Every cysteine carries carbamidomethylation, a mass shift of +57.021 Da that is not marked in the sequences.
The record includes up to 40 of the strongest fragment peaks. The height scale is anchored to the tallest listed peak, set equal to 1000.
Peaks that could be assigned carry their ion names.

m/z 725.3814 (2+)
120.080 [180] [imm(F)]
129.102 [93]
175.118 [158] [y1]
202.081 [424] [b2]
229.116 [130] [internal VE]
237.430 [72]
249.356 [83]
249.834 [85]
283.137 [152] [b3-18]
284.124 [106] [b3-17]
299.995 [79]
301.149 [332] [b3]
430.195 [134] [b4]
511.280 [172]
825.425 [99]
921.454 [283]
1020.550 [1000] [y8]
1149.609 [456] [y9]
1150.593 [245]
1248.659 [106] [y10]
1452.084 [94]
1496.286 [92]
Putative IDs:
#1 NSVEPVNFQLFR: fairly confident, 90%
Modifications: none
Calculated monoisotopic mass: 1448.7412 Da
Mass error: +4.8 ppm
Explained intensity: 69%
Backbone bonds with an ion: 4 of 11
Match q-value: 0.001
Organism: Caenorhabditis elegans

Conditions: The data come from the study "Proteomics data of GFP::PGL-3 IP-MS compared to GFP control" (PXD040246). The sample is from Caenorhabditis elegans. Proteins were proteolysed with trypsin. Mass spectrometer Orbitrap Exploris 480, fragmentation HCD.